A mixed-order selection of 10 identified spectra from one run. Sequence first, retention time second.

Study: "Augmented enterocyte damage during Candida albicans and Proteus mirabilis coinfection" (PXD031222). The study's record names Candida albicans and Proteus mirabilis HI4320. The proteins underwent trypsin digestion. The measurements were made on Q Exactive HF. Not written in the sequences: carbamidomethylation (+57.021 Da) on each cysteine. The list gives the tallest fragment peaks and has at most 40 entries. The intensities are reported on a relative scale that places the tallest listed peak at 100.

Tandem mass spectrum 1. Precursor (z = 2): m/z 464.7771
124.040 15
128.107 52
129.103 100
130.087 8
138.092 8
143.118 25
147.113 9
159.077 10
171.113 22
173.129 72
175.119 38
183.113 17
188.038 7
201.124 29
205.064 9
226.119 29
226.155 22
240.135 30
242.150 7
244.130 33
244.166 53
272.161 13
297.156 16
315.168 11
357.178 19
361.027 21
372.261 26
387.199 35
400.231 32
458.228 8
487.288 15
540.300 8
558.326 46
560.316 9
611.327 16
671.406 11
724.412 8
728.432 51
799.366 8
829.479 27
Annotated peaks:
* 129.103 = y1-18
* 130.087 = y1-17
* 143.118 = internal GL-28
* 147.113 = y1
* 159.077 = internal TG
* 171.113 = internal GL
* 173.129 = a2
* 183.113 = b2-18
* 201.124 = b2
* 226.155 = y2-18
* 240.135 = b3-18
* 242.150 = internal GLA
* 244.130 = internal DK
* 244.166 = y2
* 272.161 = internal TGL
* 315.168 = internal ADK
* 357.178 = internal GLAD
* 372.261 = y3
* 487.288 = y4
* 558.326 = y5
* 671.406 = y6
* 728.432 = y7
* 829.479 = y8
Leading candidate: VTGLADKPK [99%]
RT (min): 17.6

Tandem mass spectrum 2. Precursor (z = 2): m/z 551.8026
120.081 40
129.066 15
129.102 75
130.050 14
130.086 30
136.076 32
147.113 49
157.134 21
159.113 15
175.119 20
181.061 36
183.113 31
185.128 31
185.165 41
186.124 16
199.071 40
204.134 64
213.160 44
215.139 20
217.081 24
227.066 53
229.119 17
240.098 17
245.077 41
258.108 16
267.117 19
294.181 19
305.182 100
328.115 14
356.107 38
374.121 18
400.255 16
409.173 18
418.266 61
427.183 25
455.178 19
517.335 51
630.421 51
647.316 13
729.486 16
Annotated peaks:
* 129.102 = y1-18
* 130.086 = y1-17
* 147.113 = y1
* 185.165 = internal VI-28
* 186.124 = y2-18
* 204.134 = y2
* 213.160 = internal VI
* 215.139 = internal LT
* 217.081 = a2
* 227.066 = b2-18
* 229.119 = internal EV
* 245.077 = b2
* 305.182 = y3
* 356.107 = b3-18
* 374.121 = b3
* 400.255 = y4-18
* 418.266 = y4
* 455.178 = b4-18
* 517.335 = y5
* 630.421 = y6
* 729.486 = y7
Leading candidate: EDEVIVLTGK [99%]
RT (min): 55.4

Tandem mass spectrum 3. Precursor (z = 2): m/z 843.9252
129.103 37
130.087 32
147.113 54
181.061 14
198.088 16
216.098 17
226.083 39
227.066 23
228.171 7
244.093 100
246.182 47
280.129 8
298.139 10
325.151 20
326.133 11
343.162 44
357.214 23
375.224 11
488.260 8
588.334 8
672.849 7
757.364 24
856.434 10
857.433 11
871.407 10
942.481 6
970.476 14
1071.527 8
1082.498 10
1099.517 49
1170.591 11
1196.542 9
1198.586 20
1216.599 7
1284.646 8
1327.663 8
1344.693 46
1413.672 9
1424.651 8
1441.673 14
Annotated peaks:
* 129.103 = y1-18
* 130.087 = y1-17
* 147.113 = y1
* 216.098 = a2
* 226.083 = b2-18
* 227.066 = b2-17
* 228.171 = y2-18
* 244.093 = b2
* 246.182 = y2
* 325.151 = b3-18
* 326.133 = b3-17
* 343.162 = b3
* 357.214 = y3-18
* 375.224 = y3
* 488.260 = internal PSFR
* 588.334 = y5
* 672.849 = y12^2
* 857.433 = y8
* 1071.527 = a10
* 1082.498 = b10-17
* 1099.517 = b10
* 1196.542 = b11-17
* 1327.663 = y12-17
* 1344.693 = y12
* 1413.672 = a13
* 1424.651 = b13-17
* 1441.673 = b13
Leading candidate: QDVPSFRPGDNVEVK [99%]
RT (min): 54.2

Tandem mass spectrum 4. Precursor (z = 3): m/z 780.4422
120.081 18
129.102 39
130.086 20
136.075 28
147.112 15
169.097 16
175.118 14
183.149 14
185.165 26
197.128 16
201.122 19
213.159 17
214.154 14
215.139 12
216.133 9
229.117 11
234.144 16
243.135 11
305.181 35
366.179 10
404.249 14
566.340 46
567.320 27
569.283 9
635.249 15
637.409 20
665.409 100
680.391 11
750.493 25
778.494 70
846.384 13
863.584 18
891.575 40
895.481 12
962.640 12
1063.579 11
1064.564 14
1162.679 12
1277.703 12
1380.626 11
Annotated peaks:
* 129.102 = y1-18
* 130.086 = y1-17
* 136.075 = immonium Y
* 147.112 = y1
* 169.097 = internal AP
* 185.165 = internal VI-28
* 213.159 = internal VI
* 216.133 = y2-18
* 234.144 = y2
* 305.181 = y3
* 404.249 = y4
* 566.340 = b6
* 567.320 = y5
* 637.409 = a7
* 665.409 = b7
* 680.391 = y6
* 750.493 = a8
* 778.494 = b8
* 863.584 = a9
* 891.575 = b9
* 895.481 = y8
* 1063.579 = y10
* 1162.679 = b12
Leading candidate: RAPGLAVILVGDNPASQIYVASK [99%]
RT (min): 147.4

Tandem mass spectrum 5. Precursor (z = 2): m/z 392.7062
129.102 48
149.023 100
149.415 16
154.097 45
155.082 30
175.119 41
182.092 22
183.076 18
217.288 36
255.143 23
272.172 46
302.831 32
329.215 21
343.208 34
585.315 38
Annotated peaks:
* 175.119 = y1
* 182.092 = b2-18
* 183.076 = b2-17
* 255.143 = y2-17
* 272.172 = y2
* 343.208 = y3
* 585.315 = y5
Leading candidate: QANQAPR [99%]
RT (min): 14.5

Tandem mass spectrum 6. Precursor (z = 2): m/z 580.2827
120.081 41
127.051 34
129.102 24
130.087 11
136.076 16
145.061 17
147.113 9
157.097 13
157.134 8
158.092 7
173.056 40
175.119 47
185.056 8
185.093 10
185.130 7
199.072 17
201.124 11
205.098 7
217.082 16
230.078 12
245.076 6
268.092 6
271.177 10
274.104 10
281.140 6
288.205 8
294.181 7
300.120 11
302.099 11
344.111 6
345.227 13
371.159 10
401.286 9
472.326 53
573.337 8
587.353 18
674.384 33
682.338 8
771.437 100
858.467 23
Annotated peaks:
* 145.061 = a2
* 157.097 = internal SP-28
* 157.134 = internal AL-28
* 158.092 = y1-17
* 173.056 = b2
* 175.119 = y1
* 185.093 = internal SP
* 185.130 = internal AL
* 199.072 = internal ES-18
* 217.082 = internal ES
* 245.076 = internal DE
* 271.177 = y2-17
* 274.104 = a3
* 288.205 = y2
* 294.181 = y5^2
* 300.120 = internal PSD
* 302.099 = b3
* 371.159 = internal PSDA
* 401.286 = y3
* 472.326 = y4
* 587.353 = y5
* 674.384 = y6
* 771.437 = y7
* 858.467 = y8
Leading candidate: GDESPSDALLR [99%]
RT (min): 43.8

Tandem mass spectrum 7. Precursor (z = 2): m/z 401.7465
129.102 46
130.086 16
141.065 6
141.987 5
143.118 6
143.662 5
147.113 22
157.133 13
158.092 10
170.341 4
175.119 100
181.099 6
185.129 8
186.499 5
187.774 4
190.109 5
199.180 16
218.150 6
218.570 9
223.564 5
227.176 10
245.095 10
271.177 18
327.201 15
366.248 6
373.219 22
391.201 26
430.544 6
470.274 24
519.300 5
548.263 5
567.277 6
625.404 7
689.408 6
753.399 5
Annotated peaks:
* 129.102 = y1-18
* 130.086 = y1-17
* 147.113 = y1
* 157.133 = a2
* 185.129 = b2
* 327.201 = y3-64
* 391.201 = y3
* 519.300 = y4
* 625.404 = y6-64
* 689.408 = y6
Leading candidate: IAVKPM(+15.99)K [99%]
RT (min): 16.8

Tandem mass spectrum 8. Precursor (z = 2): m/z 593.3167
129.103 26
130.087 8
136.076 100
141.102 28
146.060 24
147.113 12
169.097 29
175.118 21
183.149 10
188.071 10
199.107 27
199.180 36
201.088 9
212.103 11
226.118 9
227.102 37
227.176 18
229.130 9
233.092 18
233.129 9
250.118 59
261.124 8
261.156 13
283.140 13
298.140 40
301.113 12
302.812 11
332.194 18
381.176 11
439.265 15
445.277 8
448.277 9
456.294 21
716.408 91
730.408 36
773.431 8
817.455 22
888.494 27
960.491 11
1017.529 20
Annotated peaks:
* 136.076 = immonium Y
* 141.102 = a2
* 169.097 = b2
* 175.118 = y1
* 199.107 = internal TP
* 201.088 = internal EA
* 227.102 = internal PE
* 229.130 = y2-17
* 233.129 = internal PY-28
* 261.124 = internal PY
* 298.140 = b3
* 439.265 = y4-17
* 456.294 = y4
* 716.408 = y6
* 817.455 = y7
* 888.494 = y8
* 1017.529 = y9
Leading candidate: APEATPYPIAR [99%]
RT (min): 39.4

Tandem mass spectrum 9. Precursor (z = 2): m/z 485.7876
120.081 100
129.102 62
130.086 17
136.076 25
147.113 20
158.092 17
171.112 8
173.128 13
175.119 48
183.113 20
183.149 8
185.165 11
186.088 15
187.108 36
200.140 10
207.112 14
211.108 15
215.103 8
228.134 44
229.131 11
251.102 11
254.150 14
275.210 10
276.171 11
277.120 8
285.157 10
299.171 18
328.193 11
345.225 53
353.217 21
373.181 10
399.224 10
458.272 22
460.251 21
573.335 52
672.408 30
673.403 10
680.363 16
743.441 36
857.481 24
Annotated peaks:
* 158.092 = y1-17
* 171.112 = internal AV
* 175.119 = y1
* 186.088 = internal NA
* 187.108 = internal DV-28
* 200.140 = a2
* 211.108 = b2-17
* 215.103 = internal DV
* 228.134 = b2
* 229.131 = y2-17
* 285.157 = internal NAV
* 299.171 = b3
* 345.225 = y3
* 399.224 = internal AVID
* 460.251 = y4
* 573.335 = y5
* 672.408 = y6
* 743.441 = y7
* 857.481 = y8
Leading candidate: INAVIDVAR [99%]
RT (min): 49.3

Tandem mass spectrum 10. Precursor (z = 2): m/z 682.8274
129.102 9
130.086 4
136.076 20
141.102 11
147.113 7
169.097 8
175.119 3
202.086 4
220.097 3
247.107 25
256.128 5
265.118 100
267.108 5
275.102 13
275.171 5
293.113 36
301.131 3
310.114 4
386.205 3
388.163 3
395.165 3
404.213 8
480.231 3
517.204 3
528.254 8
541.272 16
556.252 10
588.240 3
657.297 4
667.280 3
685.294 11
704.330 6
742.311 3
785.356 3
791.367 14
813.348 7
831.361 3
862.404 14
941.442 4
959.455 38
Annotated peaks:
* 129.102 = y1-18
* 130.086 = y1-17
* 136.076 = immonium Y
* 141.102 = internal PA-28
* 147.113 = y1
* 169.097 = internal PA
* 256.128 = internal PAS
* 265.118 = a2
* 267.108 = internal HE
* 275.102 = b2-18
* 275.171 = y3
* 293.113 = b2
* 301.131 = internal YH
* 386.205 = y4-18
* 388.163 = internal SYH
* 395.165 = internal HEGA
* 404.213 = y4
* 480.231 = y9^2
* 517.204 = internal SYHE
* 541.272 = y5
* 556.252 = internal PASYH
* 685.294 = internal PASYHE
* 704.330 = y6
* 791.367 = y7
* 862.404 = y8
* 941.442 = y9-18
* 959.455 = y9
Leading candidate: EYLPASYHEGAK [99%]
RT (min): 25.9